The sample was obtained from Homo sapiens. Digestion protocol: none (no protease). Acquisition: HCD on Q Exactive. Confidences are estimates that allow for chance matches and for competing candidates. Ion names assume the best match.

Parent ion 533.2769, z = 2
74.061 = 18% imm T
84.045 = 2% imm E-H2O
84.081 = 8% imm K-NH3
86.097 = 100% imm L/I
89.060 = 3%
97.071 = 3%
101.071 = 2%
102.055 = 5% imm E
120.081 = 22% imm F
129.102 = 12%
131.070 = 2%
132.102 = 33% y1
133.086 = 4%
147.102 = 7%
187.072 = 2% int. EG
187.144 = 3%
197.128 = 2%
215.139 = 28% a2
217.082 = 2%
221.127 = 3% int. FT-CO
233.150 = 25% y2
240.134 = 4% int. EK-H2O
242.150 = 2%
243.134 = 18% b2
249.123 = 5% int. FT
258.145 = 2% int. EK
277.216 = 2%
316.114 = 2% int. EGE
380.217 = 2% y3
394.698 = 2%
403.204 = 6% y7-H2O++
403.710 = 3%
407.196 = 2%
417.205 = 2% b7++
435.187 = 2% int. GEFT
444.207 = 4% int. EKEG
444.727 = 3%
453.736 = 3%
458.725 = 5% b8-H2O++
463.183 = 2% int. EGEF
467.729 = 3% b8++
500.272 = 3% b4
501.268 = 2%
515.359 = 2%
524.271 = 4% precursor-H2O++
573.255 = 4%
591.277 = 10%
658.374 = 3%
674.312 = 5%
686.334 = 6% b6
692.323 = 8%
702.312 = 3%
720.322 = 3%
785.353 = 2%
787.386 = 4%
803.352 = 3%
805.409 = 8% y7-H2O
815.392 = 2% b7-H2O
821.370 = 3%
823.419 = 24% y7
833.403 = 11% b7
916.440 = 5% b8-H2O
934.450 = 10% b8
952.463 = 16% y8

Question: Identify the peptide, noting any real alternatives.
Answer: IEKEGEFTL [almost certain, 99%]

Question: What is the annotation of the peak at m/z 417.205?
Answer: At m/z 417.205 the ion is b7++, which denotes the first 7 residues (IEKEGEF), charge 2+.

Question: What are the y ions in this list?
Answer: y1, y2, y3, y7 and y8.

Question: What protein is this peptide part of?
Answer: Non-structural maintenance of chromosomes element 1 homolog (NSMCE1, Q8WV22), residues 160 to 168.

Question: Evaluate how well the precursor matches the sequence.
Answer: Taking 533.2768 as the calculated m/z, the error equals +0.2 ppm.